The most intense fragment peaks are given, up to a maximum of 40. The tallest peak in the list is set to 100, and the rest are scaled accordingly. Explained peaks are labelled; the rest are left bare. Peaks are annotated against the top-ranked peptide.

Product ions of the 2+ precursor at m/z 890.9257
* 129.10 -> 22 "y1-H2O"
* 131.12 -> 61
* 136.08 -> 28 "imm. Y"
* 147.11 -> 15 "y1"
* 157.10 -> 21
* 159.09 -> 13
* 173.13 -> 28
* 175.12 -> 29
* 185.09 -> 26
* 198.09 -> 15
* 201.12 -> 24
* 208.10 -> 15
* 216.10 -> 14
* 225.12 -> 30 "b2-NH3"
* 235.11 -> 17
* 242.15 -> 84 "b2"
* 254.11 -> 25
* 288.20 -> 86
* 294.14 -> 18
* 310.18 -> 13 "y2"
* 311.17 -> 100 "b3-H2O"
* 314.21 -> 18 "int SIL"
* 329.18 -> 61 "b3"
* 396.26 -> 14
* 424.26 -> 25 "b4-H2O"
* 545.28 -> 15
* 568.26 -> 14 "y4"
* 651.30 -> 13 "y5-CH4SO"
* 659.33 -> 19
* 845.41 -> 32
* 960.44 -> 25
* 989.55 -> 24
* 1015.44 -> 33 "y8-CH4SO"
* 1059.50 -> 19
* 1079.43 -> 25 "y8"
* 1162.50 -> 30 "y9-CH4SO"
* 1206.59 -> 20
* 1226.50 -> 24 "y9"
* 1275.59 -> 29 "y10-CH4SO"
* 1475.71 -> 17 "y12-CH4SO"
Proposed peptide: LQSILFSNYM[Oxidation]EEYK (prob. 0.99)
Modified residues: oxidation on M10
Molecular formula: C81H121N17O26S
Calculated mass: 1779.8389 Da
Cleavages seen: 7 of 13
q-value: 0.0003
Source protein: Histone-lysine N-methyltransferase, H3 lysine-79 specific (DOT1, Q04089)
Position in protein: 239-252
Organism: Saccharomyces cerevisiae
Neutral mass: 1779.837 Da

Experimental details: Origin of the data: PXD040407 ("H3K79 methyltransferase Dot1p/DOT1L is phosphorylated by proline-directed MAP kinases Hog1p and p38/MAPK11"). The sample under study is from Saccharomyces cerevisiae. Recorded for this sample: material: purified Dot1p protein (gel band). Proteolysis: trypsin. Tandem mass spectra were obtained on Q Exactive HF.